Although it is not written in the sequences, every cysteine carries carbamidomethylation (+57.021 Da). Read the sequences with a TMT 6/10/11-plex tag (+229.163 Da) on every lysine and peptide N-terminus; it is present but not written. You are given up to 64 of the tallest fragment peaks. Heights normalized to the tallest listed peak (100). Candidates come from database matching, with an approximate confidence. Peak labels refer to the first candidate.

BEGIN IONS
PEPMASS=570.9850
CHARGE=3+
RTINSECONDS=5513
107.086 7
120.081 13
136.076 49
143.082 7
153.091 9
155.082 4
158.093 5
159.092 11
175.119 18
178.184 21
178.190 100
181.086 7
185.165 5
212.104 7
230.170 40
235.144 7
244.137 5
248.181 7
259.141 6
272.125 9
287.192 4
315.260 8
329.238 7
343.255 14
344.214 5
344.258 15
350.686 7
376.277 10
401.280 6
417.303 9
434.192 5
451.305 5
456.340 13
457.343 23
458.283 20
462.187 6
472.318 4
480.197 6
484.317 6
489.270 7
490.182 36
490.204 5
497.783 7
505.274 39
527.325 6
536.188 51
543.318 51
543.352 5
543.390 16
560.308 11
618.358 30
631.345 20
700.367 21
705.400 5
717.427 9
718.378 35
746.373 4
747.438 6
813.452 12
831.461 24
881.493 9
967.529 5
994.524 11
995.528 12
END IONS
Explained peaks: 175.119 y_1 +R, 505.274 y_5, 618.358 y_6 +L, 717.427 y_7 +V, 329.238 b_1 +V, 489.270 b_2 +C, 560.308 b_3 +A, 631.345 b_4 +A, 718.378 b_5 +S, 831.461 b_6 +L, 994.524 b_7 +Y, 158.093 y_1-NH3, 259.141 y_2-NH3, 244.137 y_5-H2O++, 700.367 b_5-H2O, 813.452 b_6-H2O, 136.076 immonium Y, 230.170 tag ion, 995.528 b_7 isotope
Matches:
* VCAASLYVLGTATR: 0.99
Mods: only the fixed ones; Formula: C72[13C]4H128N19[15N]O22S; Calculated mass: 1709.9337 Da; Precursor mass error: -0.3 ppm; Cleavages seen: 10 of 13; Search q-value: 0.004; Observed mass: 1709.933 Da

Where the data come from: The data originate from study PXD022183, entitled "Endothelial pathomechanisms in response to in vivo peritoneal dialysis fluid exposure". This one is from Homo sapiens. Proteolytic enzyme: trypsin. The mass spectrometer used was Q Exactive, with HCD as the fragmentation method.